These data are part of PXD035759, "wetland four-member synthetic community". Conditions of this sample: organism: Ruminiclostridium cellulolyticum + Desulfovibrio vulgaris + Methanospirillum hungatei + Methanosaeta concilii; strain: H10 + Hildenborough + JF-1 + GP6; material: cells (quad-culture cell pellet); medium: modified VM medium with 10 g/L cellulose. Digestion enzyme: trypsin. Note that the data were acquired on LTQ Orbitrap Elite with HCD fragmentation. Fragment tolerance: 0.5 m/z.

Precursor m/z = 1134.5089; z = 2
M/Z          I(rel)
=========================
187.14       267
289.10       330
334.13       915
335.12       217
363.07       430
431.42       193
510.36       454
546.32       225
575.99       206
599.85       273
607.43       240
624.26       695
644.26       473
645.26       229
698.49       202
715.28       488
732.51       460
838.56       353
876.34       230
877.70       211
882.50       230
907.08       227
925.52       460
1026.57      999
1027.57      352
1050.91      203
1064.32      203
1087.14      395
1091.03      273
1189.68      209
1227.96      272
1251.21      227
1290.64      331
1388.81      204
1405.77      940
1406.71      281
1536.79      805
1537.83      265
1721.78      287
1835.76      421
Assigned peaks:
1026.57	y9+
1405.77	y12+
334.13	b3+
1536.79	y13+
624.26	y5+
715.28	b7-NH3+
644.26	b6-NH3+
732.51	b7+
925.52	y8+
510.36	y4+
363.07	y3+
1835.76	y16+
838.56	y7+
1027.57	y9+ 13C
1290.64	y11+
1721.78	y15+
1406.71	y12+ 13C
187.14	b2+
1537.83	y13+ 13C
607.43	y5-NH3+
645.26	b6-NH3+ 13C
1189.68	y10+
1388.81	y12-NH3+
First choice: DAFVNNAMDTYTSTLNFTDK (secure, 99%)
Modified residues: none
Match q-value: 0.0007
Protein's organism: Ruminiclostridium cellulolyticum
Cleavage: one end was not made by the enzyme